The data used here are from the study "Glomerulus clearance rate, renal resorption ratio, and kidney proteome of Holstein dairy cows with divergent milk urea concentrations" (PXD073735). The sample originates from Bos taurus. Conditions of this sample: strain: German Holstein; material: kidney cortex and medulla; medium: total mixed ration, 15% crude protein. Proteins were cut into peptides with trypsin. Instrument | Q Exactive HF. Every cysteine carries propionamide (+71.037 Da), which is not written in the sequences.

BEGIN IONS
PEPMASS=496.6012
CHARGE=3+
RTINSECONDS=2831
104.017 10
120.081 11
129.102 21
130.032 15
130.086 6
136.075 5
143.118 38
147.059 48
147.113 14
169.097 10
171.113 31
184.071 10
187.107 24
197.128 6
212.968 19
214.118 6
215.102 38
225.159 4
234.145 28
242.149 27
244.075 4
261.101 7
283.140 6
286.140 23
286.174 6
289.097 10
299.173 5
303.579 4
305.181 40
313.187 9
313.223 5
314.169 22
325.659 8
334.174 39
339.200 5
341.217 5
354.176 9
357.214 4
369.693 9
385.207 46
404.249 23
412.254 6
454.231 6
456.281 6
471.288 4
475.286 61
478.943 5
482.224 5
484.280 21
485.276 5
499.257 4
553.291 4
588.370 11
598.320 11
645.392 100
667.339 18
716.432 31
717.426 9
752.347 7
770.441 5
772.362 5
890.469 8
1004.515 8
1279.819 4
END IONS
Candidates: {"VDVAVNCAGIAVASK": 0.99}
Calculated monoisotopic mass: 1486.7814 Da
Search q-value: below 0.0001
Protein: 3-hydroxyacyl-CoA dehydrogenase type-2 (HSD17B10, O02691)
Location: 85-99
Organism: Bos taurus
Neutral mass: 1486.782 Da
Order not shown by the fragments: V1-D2
Interpreted peaks: y1-H2O 129.10; y1-NH3 130.09; internal-VA-CO 143.12; y1 147.11; internal-VA 171.11; a2 187.11; internal-VN 214.12; b2 215.10; y2 234.15; internal-AGI 242.15; internal-NC-CO 261.10; internal-DVA 286.14; a3 286.17; internal-NC 289.10; y3 305.18; internal-AGIA 313.19; b3 314.17; internal-GIAV 341.22; a4 357.21; b4 385.21; y4 404.25; a5 456.28; y5 475.29; b5 484.28; y6 588.37; b6 598.32; y7 645.39; y8 716.43; b7 772.36; y9 890.47; y10 1004.52